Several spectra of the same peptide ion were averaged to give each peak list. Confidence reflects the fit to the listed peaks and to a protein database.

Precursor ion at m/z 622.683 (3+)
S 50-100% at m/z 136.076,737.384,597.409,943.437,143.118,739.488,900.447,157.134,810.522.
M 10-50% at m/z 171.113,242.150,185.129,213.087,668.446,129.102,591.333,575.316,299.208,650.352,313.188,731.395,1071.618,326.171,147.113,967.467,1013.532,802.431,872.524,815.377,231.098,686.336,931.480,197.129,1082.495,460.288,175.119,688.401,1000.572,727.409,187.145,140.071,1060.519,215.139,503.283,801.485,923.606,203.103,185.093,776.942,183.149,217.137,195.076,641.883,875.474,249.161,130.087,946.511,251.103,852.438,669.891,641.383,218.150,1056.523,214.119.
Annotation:
175.119 y1 +R
597.409 y5
299.208 y5 2+
668.446 y6 +A
739.488 y7 +A
810.522 y8 +A
923.606 y9 +L
686.336 b6
815.377 b7 +E
943.437 b8 +Q
1056.523 b9 +L
214.119 internal AAA
313.188 internal QLA
Candidate sequences:
1. KAEIDEEQLAAAPVIIR, probability 0.75
2. KAEIN[+0.9840]EEQLAAAPVIIR, probability 0.10

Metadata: The sample was sourced from Escherichia coli. Fragmentation was done with HCD.